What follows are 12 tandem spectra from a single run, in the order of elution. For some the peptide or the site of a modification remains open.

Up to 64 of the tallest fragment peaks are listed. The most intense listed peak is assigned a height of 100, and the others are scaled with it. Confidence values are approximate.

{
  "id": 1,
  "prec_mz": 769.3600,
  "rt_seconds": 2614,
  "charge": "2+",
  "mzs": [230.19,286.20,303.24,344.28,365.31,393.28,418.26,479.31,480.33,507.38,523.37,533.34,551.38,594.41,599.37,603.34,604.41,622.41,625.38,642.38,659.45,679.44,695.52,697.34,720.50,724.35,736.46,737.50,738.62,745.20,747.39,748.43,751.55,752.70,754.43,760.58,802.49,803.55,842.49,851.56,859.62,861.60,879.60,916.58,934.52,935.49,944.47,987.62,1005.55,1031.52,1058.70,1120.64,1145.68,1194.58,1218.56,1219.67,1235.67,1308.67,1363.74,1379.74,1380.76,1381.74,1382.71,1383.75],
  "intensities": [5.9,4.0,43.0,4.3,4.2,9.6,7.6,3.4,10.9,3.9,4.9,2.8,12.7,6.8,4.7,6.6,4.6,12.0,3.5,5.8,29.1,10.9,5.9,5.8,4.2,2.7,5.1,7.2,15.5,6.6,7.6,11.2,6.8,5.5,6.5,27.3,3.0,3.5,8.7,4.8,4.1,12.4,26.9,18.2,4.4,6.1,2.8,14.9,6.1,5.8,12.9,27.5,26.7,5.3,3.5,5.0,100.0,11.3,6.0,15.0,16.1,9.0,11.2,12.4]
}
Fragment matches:
  286.20 y2-NH3
  303.24 y2
  344.28 b1
  418.26 y3
  479.31 a2
  507.38 b2
  533.34 y4
  594.41 b3
  679.44 y5-NH3
  695.52 b4
  760.58 parent-H2O^2
  842.49 b5
  944.47 y7
  987.62 b6-H2O
  1005.55 b6
  1031.52 y8
  1120.64 b7
  1194.58 y9
  1218.56 b8-NH3
  1235.67 b8
  1363.74 b9
Peptide candidates:
  [TMT6plex]-NYSTFYDDQR [almost certain, 99%]
Precursor error: +0.4 ppm
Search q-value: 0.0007
Measured neutral mass: 1536.705 Da

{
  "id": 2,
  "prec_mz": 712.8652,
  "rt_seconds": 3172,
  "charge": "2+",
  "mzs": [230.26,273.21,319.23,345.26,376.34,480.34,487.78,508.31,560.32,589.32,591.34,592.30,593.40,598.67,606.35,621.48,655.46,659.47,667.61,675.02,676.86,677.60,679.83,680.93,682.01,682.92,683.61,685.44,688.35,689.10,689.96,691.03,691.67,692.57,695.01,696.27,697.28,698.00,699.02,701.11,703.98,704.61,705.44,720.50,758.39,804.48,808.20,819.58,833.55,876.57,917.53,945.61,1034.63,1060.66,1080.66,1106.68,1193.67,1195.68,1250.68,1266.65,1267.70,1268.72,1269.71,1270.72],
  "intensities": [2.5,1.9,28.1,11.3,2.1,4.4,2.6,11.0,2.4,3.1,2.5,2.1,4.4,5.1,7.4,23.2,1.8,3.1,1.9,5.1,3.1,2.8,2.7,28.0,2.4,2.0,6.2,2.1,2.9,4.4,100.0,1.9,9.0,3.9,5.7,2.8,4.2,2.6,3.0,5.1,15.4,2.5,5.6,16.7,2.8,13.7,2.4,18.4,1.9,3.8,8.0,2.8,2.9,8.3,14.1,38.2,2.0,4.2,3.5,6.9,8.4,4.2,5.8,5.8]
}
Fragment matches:
  319.23 y3
  345.26 b1
  480.34 a2
  508.31 b2
  589.32 y6-NH3
  593.40 a3
  606.35 y6
  621.48 b3
  688.35 y7-NH3
  703.98 parent-H2O^2
  705.44 y7
  720.50 b4
  804.48 y8
  819.58 b5
  876.57 b6
  917.53 y9
  1080.66 y10
  1106.68 b8
  1193.67 b9
  1250.68 b10
Peptide candidates:
  [TMT6plex]-DYIVVGS[Formyl]DSGR [more likely than not, 80%]
  [TMT6plex]-DYIVVGSDS[Formyl]GR [less likely, 5%]
The doubt is over which residue is modified.
Measured neutral mass: 1423.716 Da

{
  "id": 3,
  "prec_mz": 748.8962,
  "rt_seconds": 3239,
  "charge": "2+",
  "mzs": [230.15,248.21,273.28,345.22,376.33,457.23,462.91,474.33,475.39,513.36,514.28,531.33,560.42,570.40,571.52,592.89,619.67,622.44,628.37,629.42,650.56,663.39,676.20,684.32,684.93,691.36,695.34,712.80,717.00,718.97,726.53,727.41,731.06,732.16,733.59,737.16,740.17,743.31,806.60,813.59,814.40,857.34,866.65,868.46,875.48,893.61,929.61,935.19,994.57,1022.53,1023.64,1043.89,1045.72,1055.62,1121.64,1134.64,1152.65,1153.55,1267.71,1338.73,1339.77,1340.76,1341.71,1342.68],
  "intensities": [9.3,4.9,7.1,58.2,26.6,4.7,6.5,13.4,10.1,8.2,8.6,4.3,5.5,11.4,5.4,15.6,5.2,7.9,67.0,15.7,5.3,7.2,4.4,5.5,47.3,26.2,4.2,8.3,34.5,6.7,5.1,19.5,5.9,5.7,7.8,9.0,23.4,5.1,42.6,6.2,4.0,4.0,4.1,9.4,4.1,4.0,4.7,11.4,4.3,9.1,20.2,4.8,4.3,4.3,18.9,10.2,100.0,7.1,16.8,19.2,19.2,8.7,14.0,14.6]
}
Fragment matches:
  345.22 b1
  376.33 y1
  457.23 b2-NH3
  474.33 b2
  475.39 y2
  513.36 b3-H2O
  514.28 b3-NH3
  531.33 b3
  622.44 y3
  663.39 a4
  691.36 b4
  740.17 parent-H2O^2
  806.60 y5
  857.34 b6-H2O
  875.48 b6
  994.57 a7
  1022.53 b7
  1023.64 y7
  1121.64 b8
  1134.64 y8-H2O
  1152.65 y8
  1153.55 y8+i
Peptide candidates:
  [TMT6plex]-N[Deamidated]EGC[Carbamidomethyl]PSFVK[TMT6plex] [almost certain, 99%]
Precursor error: +2.1 ppm
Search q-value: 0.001
Measured neutral mass: 1495.778 Da

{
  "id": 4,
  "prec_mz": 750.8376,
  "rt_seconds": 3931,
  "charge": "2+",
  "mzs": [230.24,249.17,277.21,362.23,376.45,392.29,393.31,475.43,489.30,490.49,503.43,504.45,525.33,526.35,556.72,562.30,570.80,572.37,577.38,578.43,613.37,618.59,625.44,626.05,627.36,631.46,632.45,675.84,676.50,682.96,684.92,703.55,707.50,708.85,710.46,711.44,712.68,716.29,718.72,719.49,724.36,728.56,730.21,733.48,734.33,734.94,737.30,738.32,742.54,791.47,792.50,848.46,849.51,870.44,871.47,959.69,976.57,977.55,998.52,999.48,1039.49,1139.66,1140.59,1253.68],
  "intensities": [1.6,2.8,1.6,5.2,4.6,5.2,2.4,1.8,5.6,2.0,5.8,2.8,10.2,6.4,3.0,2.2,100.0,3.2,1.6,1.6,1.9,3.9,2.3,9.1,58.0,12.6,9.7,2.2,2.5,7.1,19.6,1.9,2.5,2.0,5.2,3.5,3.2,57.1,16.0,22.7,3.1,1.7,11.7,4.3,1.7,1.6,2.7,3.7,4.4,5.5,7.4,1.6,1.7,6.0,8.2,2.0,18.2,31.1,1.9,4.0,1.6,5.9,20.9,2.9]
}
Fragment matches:
  249.17 y2
  475.43 a2
  503.43 b2
  525.33 y4
  631.46 b3
  710.46 y6
  791.47 b4
  848.46 b5
  870.44 y7
  976.57 b6
  1139.66 b7
Peptide candidates:
  [TMT6plex]-C[Carbamidomethyl]IQC[Carbamidomethyl]GQYLDD [highly likely, 85%]
Precursor error: +1.3 ppm
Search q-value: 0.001
Measured neutral mass: 1499.661 Da

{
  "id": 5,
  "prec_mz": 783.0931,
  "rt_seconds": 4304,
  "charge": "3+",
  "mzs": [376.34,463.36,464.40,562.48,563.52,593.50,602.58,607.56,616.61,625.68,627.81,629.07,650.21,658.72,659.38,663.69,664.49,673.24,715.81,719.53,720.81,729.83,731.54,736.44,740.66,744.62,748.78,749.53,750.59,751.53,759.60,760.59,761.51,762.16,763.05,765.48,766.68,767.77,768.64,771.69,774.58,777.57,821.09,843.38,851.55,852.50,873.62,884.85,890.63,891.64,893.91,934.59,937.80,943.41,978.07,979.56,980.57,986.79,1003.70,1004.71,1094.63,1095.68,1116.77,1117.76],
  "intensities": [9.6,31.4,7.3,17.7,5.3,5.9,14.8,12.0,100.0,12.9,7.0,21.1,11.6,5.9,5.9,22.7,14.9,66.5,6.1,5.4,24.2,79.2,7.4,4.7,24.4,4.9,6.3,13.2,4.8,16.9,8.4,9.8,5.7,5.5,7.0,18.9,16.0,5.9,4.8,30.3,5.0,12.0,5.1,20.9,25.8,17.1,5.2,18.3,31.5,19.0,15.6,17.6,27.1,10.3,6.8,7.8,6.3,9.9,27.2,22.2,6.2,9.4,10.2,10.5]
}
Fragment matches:
  376.34 y1
  463.36 y2
  464.40 y2+i
  562.48 y3
  563.52 y3+i
  607.56 b9-H2O^2
  616.61 b9^2
  673.24 b10^2
  719.53 b5-NH3
  729.83 b11^2
  736.44 b5
  777.57 y5
  851.55 b6
  852.50 b6+i
  873.62 y6-NH3
  890.63 y6
  891.64 y6+i
  979.56 b7
  986.79 b16^2
  1003.70 y7
  1004.71 y7+i
  1094.63 b8
  1116.77 y8
Peptide candidates:
  [TMT6plex]-GGTQYDQN[Deamidated]HIILNTVSK[TMT6plex] [more likely than not, 65%]
  [TMT6plex]-GGTQYDQ[Deamidated]NHIILNTVSK[TMT6plex] [less likely, 30%]
The doubt is over which residue is modified.
Measured neutral mass: 2346.257 Da

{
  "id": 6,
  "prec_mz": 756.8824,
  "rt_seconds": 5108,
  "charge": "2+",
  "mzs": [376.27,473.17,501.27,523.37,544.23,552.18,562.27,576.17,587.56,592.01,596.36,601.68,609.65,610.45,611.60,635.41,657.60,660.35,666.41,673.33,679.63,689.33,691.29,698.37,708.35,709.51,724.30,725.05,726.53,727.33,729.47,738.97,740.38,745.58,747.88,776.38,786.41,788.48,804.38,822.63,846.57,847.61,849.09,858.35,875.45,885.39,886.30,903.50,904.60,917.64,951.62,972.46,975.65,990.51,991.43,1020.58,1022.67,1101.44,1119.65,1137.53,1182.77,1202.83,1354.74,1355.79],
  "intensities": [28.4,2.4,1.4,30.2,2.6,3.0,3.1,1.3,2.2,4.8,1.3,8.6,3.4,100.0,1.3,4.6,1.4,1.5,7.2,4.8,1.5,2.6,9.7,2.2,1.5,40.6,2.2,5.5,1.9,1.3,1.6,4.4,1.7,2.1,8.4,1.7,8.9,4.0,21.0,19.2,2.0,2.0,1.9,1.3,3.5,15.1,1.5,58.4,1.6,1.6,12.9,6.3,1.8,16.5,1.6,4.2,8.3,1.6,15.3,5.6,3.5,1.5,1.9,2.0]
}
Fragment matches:
  376.27 y1
  473.17 b5-H2O
  523.37 y2
  544.23 b6-H2O
  562.27 b6
  592.01 y8^2
  610.45 y3
  611.60 y3+i
  635.41 y9^2
  673.33 b7-H2O
  691.29 b7
  709.51 y4
  747.88 parent-H2O^2
  786.41 b8-H2O
  804.38 b8
  822.63 y5
  875.45 a9
  885.39 b9-H2O
  886.30 b9-H2O+i
  903.50 b9
  904.60 b9+i
  951.62 y6
  972.46 b10-H2O
  990.51 b10
  991.43 b10+i
  1022.67 y7
  1119.65 b11-H2O
  1137.53 b11
  1182.77 y8
Peptide candidates:
  DGASC[Carbamidomethyl]AELVSFK[TMT6plex] [almost certain, 99%]
Precursor error: +0.6 ppm
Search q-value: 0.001
Measured neutral mass: 1511.750 Da

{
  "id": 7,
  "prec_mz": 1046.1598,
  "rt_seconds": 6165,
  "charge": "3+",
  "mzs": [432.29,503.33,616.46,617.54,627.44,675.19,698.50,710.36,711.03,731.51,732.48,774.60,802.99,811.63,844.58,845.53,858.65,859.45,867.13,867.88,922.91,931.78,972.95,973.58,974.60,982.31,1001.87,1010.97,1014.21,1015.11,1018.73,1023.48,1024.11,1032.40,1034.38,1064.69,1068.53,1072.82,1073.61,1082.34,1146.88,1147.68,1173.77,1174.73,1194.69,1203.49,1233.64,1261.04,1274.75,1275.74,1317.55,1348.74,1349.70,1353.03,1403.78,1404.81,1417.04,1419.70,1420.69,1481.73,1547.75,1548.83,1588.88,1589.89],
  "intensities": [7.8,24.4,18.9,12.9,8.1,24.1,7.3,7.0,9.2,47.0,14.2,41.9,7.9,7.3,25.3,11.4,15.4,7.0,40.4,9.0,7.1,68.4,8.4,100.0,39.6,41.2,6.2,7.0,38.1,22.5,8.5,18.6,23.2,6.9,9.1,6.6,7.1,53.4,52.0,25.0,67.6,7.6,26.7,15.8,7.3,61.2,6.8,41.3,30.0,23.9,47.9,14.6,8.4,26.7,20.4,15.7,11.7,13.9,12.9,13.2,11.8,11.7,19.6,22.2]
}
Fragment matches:
  432.29 y3
  503.33 y4
  616.46 y5
  627.44 b3
  675.19 b9^2
  698.50 b4
  710.36 b10^2
  731.51 y6
  732.48 y6+i
  774.60 b11^2
  802.99 b12^2
  844.58 y7
  845.53 y7+i
  858.65 b5 or b13-H2O^2
  867.88 b13^2
  931.78 b14^2
  973.58 y8
  974.60 y8+i
  982.31 b15^2
  1018.73 b6
  1024.11 b16-H2O^2
  1072.82 y9
  1146.88 b18^2
  1173.77 y10
  1174.73 y10+i
  1194.69 b19-H2O^2
  1203.49 b19^2
  1233.64 b8
  1261.04 b20^2
  1274.75 y11
  1275.74 y11+i
  1317.55 b21^2
  1348.74 b9
  1349.70 b9+i
  1403.78 y12
  1404.81 y12+i
  1419.70 b10
  1420.69 b10+i
  1481.73 b24^2
  1547.75 b11
  1548.83 b11+i
  1589.89 y14
Peptide candidates:
  [TMT6plex]-HFLAC[Carbamidomethyl]C[Carbamidomethyl]SQDAQGQ[Deamidated]ETTVEIDIAQER [about even, 60%]
  [TMT6plex]-HFLAC[Carbamidomethyl]C[Carbamidomethyl]SQDAQ[Deamidated]GQETTVEIDIAQER [less likely, 25%]
  [TMT6plex]-HFLAC[Carbamidomethyl]C[Carbamidomethyl]SQ[Deamidated]DAQGQETTVEIDIAQER [less likely, 10%]
The doubt is over which residue is modified.
Measured neutral mass: 3135.458 Da

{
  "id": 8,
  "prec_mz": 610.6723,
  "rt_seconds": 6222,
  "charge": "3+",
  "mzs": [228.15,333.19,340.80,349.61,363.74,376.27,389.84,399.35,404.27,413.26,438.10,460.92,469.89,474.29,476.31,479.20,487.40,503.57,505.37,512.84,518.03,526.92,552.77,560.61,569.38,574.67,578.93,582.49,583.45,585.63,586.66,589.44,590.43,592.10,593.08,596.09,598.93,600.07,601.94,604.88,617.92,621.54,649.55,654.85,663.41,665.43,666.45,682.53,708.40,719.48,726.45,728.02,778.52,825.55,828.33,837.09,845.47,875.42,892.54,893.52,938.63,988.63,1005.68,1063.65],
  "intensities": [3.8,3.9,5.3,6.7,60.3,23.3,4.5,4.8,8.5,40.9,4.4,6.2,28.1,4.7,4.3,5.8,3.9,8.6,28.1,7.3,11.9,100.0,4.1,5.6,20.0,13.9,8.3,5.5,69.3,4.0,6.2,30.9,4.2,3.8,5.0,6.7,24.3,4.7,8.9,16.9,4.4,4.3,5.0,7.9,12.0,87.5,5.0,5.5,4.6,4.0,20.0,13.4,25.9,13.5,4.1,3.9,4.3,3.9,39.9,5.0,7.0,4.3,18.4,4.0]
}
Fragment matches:
  363.74 b4^2
  376.27 y1
  389.84 y4^2
  404.27 b5-H2O^2
  413.26 b5^2
  469.89 b6^2
  474.29 b2
  487.40 y2-H2O
  503.57 y6^2
  505.37 y2
  518.03 b7-H2O^2
  526.92 b7^2
  574.67 b8-H2O^2
  583.45 b8^2
  589.44 b3
  590.43 b3+i
  604.88 parent-H2O^3
  621.54 y8^2
  663.41 b9^2
  665.43 y3
  666.45 y3+i
  708.40 b4-H2O
  726.45 b4
  728.02 b10^2
  778.52 y4
  825.55 b5
  892.54 y5
  893.52 y5+i
  938.63 b6
  988.63 y6-NH3
  1005.68 y6
Peptide candidates:
  [TMT6plex]-MLN[Deamidated]HVLNIC[Carbamidomethyl]EK[TMT6plex] [almost certain, 98%]
Precursor error: +0.3 ppm
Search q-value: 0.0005
Measured neutral mass: 1828.995 Da

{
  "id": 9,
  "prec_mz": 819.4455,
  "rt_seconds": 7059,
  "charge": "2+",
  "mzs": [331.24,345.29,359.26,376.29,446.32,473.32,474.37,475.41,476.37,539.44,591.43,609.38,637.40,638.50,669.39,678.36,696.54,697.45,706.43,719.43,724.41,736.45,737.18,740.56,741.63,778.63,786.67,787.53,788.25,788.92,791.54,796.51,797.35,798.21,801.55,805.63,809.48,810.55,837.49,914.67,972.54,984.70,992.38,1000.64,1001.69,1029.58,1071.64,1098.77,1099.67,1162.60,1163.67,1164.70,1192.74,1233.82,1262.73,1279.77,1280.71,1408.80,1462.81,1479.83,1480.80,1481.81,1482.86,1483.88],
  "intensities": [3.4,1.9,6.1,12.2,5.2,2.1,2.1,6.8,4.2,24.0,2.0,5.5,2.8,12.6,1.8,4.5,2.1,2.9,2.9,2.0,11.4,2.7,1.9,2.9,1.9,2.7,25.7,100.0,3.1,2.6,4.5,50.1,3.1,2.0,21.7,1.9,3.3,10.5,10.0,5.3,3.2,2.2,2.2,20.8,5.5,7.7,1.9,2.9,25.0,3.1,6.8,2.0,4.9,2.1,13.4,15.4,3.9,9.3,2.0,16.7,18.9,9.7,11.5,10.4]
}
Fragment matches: no assignments
Peptide candidates: no reliable match
Measured neutral mass: 1636.876 Da

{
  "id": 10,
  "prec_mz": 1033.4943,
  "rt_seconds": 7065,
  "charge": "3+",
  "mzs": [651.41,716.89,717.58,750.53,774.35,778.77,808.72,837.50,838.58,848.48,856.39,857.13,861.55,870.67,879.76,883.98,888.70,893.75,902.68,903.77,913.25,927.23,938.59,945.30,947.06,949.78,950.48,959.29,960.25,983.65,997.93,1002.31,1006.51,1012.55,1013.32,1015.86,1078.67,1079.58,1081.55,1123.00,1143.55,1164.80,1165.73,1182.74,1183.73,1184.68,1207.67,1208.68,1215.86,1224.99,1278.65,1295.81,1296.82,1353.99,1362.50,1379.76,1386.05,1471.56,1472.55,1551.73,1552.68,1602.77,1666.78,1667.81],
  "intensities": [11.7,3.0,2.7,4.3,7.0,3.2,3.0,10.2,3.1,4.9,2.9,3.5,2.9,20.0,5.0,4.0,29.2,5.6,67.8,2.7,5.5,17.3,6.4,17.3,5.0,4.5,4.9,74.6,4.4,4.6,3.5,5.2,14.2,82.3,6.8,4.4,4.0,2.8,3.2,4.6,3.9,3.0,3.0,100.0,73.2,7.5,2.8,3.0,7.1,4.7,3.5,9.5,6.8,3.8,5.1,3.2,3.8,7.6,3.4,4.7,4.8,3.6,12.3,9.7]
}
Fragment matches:
  651.41 y4
  750.53 y5
  837.50 y6
  838.58 y6+i
  848.48 b6
  902.68 b15^2
  938.59 y7
  959.29 b16^2
  1078.67 b8
  1079.58 b8+i
  1165.73 y9-NH3
  1182.74 y9
  1183.73 y9+i
  1207.67 b9
  1278.65 b10
  1295.81 y10
  1379.76 b11
  1551.73 b13
  1552.68 b13+i
  1666.78 b14
  1667.81 b14+i
Peptide candidates:
  [TMT6plex]-VM[Oxidation]EGGETEEATGDDHLPFTSVGSMK[TMT6plex] [almost certain, 99%]
Precursor error: -0.5 ppm
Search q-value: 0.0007
Measured neutral mass: 3097.461 Da

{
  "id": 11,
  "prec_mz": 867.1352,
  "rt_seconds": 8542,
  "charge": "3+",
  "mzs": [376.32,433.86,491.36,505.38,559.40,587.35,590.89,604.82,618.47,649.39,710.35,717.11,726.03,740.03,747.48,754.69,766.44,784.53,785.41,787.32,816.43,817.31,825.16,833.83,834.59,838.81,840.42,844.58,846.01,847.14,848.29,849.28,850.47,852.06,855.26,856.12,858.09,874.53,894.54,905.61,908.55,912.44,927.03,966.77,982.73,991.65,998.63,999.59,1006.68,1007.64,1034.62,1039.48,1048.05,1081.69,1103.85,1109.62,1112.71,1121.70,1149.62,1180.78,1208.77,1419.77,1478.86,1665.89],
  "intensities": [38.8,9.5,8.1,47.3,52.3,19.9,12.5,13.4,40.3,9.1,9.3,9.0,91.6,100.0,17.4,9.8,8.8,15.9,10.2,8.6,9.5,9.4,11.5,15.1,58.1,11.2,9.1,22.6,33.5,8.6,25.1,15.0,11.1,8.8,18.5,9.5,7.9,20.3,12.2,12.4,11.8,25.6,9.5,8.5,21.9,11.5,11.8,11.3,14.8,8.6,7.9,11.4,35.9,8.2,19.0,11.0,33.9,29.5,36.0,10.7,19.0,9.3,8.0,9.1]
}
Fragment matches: no assignments
Peptide candidates: unassigned
Measured neutral mass: 2598.384 Da

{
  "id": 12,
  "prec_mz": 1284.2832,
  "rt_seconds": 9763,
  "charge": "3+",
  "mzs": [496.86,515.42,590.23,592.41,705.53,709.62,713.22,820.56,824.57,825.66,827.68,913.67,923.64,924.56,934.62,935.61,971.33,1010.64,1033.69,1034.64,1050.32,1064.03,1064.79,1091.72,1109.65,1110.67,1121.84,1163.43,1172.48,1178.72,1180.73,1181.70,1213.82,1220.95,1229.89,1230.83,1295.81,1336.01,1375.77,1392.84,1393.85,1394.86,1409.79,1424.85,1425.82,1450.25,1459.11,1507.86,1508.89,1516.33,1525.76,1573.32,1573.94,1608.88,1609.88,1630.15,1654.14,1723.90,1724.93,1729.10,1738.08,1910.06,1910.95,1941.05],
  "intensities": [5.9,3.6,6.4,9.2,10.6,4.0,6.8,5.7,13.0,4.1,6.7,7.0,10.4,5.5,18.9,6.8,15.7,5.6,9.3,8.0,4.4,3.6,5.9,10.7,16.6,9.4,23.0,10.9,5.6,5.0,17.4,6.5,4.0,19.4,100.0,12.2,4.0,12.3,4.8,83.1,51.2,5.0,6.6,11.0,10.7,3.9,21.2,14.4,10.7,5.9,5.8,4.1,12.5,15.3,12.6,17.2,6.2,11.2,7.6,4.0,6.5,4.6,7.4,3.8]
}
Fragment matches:
  515.42 b3
  592.41 y3
  705.53 y4
  709.62 b5
  820.56 y5
  824.57 b6
  825.66 b6+i
  923.64 b7
  924.56 b7+i
  934.62 y6
  935.61 y6+i
  971.33 b17^2
  1010.64 b8
  1033.69 y7
  1064.79 b18^2
  1091.72 b9-H2O
  1109.65 b9
  1110.67 b9+i
  1163.43 y18^2 or b20-H2O^2
  1172.48 b20^2
  1178.72 b10-H2O
  1180.73 y8
  1181.70 y8+i
  1229.89 b21^2
  1336.01 b23^2
  1375.77 y10-NH3
  1392.84 y10
  1393.85 y10+i
  1409.79 b24^2
  1424.85 b12
  1425.82 b12+i
  1450.25 b25-H2O^2
  1459.11 b25^2
  1507.86 y11
  1508.89 y11+i
  1516.33 b26^2
  1525.76 b13
  1573.94 b27^2
  1608.88 y12
  1609.88 y12+i
  1630.15 b28^2
  1723.90 y13
  1724.93 y13+i
  1910.06 y14
Peptide candidates:
  [TMT6plex]-SVVGHDVSVSVETQ[Deamidated]GDDWDTDPDFVNDISEK[TMT6plex] [about even, 60%]
Measured neutral mass: 3849.828 Da

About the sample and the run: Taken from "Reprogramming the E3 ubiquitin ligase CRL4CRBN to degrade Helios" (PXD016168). Organism(s): Homo sapiens. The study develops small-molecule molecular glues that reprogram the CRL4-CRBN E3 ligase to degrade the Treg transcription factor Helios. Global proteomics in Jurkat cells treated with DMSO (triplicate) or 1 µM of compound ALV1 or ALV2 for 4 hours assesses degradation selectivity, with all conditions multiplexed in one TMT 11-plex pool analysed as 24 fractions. The sample: run type: fraction series; strain: Jurkat; material: cells; health: T-cell acute lymphoblastic leukemia cell line; time: 4 hours; tmt channels: vehicle (DMSO) x3, ALV1 1 µM, ALV2 1 µM; fraction: 17. The proteins were cleaved with trypsin. Instrument = Orbitrap Fusion Lumos; fragmentation = CID. Fragment tolerance: 0.5 m/z.